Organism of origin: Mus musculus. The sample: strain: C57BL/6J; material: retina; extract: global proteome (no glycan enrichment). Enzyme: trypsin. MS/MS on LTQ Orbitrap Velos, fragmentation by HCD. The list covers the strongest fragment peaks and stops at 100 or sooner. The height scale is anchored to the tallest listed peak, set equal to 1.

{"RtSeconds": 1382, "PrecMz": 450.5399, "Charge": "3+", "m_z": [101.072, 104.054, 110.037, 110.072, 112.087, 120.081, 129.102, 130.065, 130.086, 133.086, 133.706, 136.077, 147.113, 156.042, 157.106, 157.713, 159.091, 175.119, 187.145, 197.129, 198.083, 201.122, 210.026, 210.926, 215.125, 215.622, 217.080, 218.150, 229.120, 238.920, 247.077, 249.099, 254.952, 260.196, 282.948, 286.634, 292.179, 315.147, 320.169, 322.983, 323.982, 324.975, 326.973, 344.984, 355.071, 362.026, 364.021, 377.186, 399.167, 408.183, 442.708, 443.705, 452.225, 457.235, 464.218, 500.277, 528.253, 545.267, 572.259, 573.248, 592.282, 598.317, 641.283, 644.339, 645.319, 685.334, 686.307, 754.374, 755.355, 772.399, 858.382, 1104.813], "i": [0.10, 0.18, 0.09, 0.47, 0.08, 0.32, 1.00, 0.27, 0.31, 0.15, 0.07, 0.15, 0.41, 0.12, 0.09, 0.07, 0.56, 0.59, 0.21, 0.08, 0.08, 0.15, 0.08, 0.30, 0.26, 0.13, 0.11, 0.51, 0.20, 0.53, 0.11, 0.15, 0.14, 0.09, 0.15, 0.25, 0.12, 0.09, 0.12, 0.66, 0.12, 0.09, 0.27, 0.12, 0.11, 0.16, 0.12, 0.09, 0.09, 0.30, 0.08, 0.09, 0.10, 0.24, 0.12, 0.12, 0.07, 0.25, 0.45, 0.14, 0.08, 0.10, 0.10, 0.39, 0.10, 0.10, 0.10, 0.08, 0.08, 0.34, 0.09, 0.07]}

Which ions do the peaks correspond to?
104.054 [immonium M] | 110.072 [immonium H] | 112.087 [immonium R-NH3] | 129.102 [y1-H2O] | 130.086 [y1-NH3] | 136.077 [immonium Y] | 147.113 [y1] | 159.091 [immonium W] | 201.122 [y2-NH3] | 218.150 [y2] | 229.120 [b3++] | 286.634 [b4++] | 292.179 [a2] | 315.147 [internal WGA] | 320.169 [b2] | 408.183 [b6++] | 443.705 [b7++] | 457.235 [b3] | 464.218 [y4] | 572.259 [b4] | 592.282 [y6]

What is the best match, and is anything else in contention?
- RYHDWGAMDAK | firm, 99%

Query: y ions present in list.
y1, y2, y4 and y6.

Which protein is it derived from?
Gamma-crystallin A (Cryga, P04345), residues 153 to 163.

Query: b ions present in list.
b2, b3, b4, b6 and b7.

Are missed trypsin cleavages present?
1, located after R1.